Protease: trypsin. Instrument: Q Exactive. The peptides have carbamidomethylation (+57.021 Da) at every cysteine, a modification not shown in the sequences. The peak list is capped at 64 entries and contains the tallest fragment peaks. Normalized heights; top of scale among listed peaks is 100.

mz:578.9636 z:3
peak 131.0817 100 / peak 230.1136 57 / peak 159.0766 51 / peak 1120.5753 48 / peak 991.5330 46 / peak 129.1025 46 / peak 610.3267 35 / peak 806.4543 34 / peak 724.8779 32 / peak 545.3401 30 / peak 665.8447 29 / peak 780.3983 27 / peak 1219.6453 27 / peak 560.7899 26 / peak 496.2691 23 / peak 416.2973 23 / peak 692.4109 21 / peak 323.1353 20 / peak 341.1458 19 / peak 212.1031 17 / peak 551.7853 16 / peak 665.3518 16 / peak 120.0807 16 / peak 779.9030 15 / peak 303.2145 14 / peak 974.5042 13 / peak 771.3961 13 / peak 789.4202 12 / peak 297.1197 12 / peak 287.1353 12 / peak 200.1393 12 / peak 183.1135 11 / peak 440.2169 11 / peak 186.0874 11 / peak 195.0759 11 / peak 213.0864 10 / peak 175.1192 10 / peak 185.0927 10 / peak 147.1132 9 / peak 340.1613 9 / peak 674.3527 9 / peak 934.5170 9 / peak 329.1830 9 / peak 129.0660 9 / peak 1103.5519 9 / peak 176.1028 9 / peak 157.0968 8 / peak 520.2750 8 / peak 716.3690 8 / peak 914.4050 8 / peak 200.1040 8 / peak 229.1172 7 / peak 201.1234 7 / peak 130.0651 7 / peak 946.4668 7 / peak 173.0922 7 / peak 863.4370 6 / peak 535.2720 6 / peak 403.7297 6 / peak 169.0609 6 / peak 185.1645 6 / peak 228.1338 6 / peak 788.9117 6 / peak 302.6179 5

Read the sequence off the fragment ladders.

The precursor's neutral mass is 1733.869 Da, given m/z 578.9636 and charge 3+.

From a start of water plus a proton (19.018), the y ions read from the C-terminal end:
y1 147.1132: +128.0954 = K
y2 303.2145: +156.1013 = R
y3 416.2973: +113.0828 = L/I
y4 545.3401: +129.0428 = E
y5 692.4109: +147.0708 = F
y6 806.4543: +114.0434 = N
y7 934.5170: +128.0627 = Q
y8 991.5330: +57.0160 = G
y9 1120.5753: +129.0423 = E
y10 1219.6453: +99.0700 = V
How far from the last y ion to MH+? 515.23 = residues left unassigned

b-ion ladder, read starting at the N-terminus, from a single proton (1.007):
b2 159.0766: +158.0693 = tentatively A + S, or G + T, order unknown
b3 287.1353: +128.0587 = Q

Across the two ladders, b 287.1353 to the complement of y 1219.6453: 229.10 = tentatively Q + T, order unknown

Partial sequence: {158.0693}Q{229.10}VEGQNFELRK. Read L as L or I.

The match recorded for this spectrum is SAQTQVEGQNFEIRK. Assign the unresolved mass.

158.0693 Da is SA, whose residues add up to 158.069.
229.10 Da is TQ, whose residues add up to 229.106.
Calculated mass 1733.870 Da; observed 1733.869 Da.

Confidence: confident, 99%
Assignments:
ion	m/z
imm(F)	120.0807
y1-H2O	129.1025
a2	131.0817
y1	147.1132
b2	159.0766
internal GQ	186.0874
internal AQ	200.1040
y3-NH3++	200.1393
internal VE-CO	201.1234
internal QT-H2O	212.1031
internal QV	228.1338
internal VE	229.1172
internal QT	230.1136
b3	287.1353
y2	303.2145
internal TQV	329.1830
y6++	403.7297
y3	416.2973
y8++	496.2691
y4	545.3401
y9-H2O++	551.7853
y9++	560.7899
y10++	610.3267
y11-H2O++	665.3518
y11-NH3++	665.8447
y11++	674.3527
y5	692.4109
y12-NH3++	716.3690
y12++	724.8779
y13-H2O++	779.9030
y13-NH3++	780.3983
y13++	788.9117
y6-NH3	789.4202
y6	806.4543
y7	934.5170
y8-NH3	974.5042
y8	991.5330
y9-NH3	1103.5519
y9	1120.5753
y10	1219.6453